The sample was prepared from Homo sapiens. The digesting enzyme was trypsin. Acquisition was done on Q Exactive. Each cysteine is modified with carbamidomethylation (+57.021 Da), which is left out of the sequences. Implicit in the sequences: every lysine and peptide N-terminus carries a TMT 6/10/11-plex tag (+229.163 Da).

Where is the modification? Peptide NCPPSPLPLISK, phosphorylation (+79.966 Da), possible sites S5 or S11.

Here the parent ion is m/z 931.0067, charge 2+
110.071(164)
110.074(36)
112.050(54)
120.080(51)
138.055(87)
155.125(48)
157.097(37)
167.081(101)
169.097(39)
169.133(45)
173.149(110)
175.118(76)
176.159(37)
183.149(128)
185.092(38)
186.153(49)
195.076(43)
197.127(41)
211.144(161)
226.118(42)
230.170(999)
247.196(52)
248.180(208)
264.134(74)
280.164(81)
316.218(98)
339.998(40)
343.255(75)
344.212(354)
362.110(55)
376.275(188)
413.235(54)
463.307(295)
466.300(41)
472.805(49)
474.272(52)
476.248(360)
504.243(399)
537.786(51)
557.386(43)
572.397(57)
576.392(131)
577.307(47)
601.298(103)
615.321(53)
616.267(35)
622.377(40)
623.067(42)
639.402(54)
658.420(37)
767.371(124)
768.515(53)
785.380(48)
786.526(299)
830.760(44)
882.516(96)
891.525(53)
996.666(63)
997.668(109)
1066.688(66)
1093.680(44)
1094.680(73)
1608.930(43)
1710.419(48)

The peptide is NCPPS[Phospho]PLPLISK; the site is S5. What is seen for y2 at 463.307, y3 at 576.392 and y5 at 786.526 fits S5 and does not fit S11.

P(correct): 99%
Annotated peaks:
376.28: y1 +K
463.31: y2 +S
576.39: y3 +I
786.53: y5 +PL
996.67: y7 +PL
344.21: b1 +N
504.24: b2 +C
601.30: b3 +P
768.52: y5-H2O
767.37: b5-H3PO4
316.22: a1
476.25: a2
362.11: internal PPS[Phospho]
230.17: cleaved tag